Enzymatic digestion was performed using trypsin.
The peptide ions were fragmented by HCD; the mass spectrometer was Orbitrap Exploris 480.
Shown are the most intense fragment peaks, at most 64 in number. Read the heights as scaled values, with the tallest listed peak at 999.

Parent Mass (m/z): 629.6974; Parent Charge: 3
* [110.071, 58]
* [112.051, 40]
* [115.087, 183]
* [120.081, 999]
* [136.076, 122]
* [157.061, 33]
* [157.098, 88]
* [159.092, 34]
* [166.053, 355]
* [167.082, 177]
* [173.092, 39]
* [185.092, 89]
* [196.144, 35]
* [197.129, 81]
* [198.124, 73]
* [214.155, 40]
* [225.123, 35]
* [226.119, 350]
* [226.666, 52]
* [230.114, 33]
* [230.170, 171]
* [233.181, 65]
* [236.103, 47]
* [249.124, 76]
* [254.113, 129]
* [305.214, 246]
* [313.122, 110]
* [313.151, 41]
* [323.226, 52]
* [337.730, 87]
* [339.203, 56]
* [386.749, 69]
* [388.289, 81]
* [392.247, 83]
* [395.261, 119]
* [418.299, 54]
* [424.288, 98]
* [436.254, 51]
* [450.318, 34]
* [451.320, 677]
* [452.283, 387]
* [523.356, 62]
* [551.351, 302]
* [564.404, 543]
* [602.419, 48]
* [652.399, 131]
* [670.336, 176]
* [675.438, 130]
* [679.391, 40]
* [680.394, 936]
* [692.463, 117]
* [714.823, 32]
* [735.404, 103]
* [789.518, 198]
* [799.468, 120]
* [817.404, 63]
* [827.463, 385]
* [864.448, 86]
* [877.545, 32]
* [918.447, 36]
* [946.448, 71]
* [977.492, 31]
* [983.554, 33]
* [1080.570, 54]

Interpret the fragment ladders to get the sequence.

The precursor appears at m/z 629.6974 with charge 3+; its neutral mass is 1886.070 Da.

y series read C-terminus first; origin at water plus a proton (19.018):
y1 451.320: +432.302 = K(+304.21)
y2 564.404: +113.084 = L/I
y3 692.463: +128.059 = Q
y4 789.518: +97.055 = P
From the final y ion to the whole peptide (MH+): 1097.56 = a gap, not read here

Start at 1.007 (a proton) and follow the b series from the N-terminus:
b1 452.283: +451.276 = F with the terminal +304.21
b2 551.351: +99.068 = V
b3 680.394: +129.043 = E
b4 827.463: +147.069 = F

From b 827.463, y 789.518 and the neutral mass: 271.10 = a gap, not read here

The steps fix (tmtpro)-FVEF[271.10 Da]PQLK(tmtpro), where a mass stands for residues that they leave open. L = Leu or Ile.

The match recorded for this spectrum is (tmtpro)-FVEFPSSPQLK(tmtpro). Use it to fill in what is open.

Gap 271.10 -> PSS (271.117)
Whole peptide: calculated 1886.080 Da, measured 1886.070.

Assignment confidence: 99%
Fragment matches:
mz,ion
120.081,immonium F
157.098,PS-CO internal
167.082,PS-H2O internal
185.092,PS internal
198.124,PQ-CO internal
226.119,PQ internal
305.214,tag ion
313.151,SPQ internal
339.203,PQL internal
386.749,y4-NH3^2+
395.261,y4^2+
424.288,a1
451.320,y1
452.283,b1
523.356,a2
551.351,b2
564.404,y2
652.399,a3
675.438,y3-NH3
680.394,b3
692.463,y3
789.518,y4
799.468,a4
827.463,b4
1080.570,b7-H2O